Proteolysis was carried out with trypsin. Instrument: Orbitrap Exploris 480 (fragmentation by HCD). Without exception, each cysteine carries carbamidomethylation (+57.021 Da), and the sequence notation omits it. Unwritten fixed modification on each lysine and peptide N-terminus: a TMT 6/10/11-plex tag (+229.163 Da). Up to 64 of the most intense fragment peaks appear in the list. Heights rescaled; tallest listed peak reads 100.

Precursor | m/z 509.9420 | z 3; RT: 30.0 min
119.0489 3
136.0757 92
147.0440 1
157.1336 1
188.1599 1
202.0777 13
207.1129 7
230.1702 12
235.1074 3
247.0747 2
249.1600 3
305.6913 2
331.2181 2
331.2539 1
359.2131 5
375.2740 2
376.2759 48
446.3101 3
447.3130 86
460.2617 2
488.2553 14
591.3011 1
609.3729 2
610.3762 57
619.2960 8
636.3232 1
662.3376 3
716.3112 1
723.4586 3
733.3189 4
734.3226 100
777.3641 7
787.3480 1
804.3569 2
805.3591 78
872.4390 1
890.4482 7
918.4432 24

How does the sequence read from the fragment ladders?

For the precursor at m/z 509.9420 in charge state 3+, the neutral mass is 1526.804 Da.

y ladder from the C-terminus, baseline water + proton = 19.018:
y1 376.2759: +357.2581 = K(+229.16)
y2 447.3130: +71.0371 = A
y3 610.3762: +163.0632 = Y
y4 723.4586: +113.0824 = L/I
Subtract the last y ion from the whole peptide (MH+): 804.35 = an unassigned stretch

Reading the b ions from the N-terminus, with a proton (1.007) as the start:
b1 359.2131: +358.2058 = E with the terminal +229.16
b2 488.2553: +129.0422 = E
b3 619.2960: +131.0407 = M
b4 734.3226: +115.0266 = D
b5 805.3591: +71.0365 = A
b6 918.4432: +113.0841 = L/I
Between the last b ion and the whole peptide (MH+ - H2O): 591.36 = an unassigned stretch

With a calculated mass of 1526.806 Da, EEMDALYAK is the matched peptide. Caveat: nothing in these steps tells L from I.

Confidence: 99%
Interpreted peaks: 136.0757 is imm(Y), 207.1129 is YA-CO internal, 230.1702 is intact tag, 235.1074 is YA internal, 247.0747 is MD internal, 305.6913 is y3 2+, 331.2181 is a1, 359.2131 is b1, 376.2759 is y1, 447.3130 is y2, 460.2617 is a2, 488.2553 is b2, 591.3011 is a3, 610.3762 is y3, 619.2960 is b3, 716.3112 is b4-H2O, 723.4586 is y4, 734.3226 is b4, 777.3641 is a5, 787.3480 is b5-H2O, 805.3591 is b5, 890.4482 is a6, 918.4432 is b6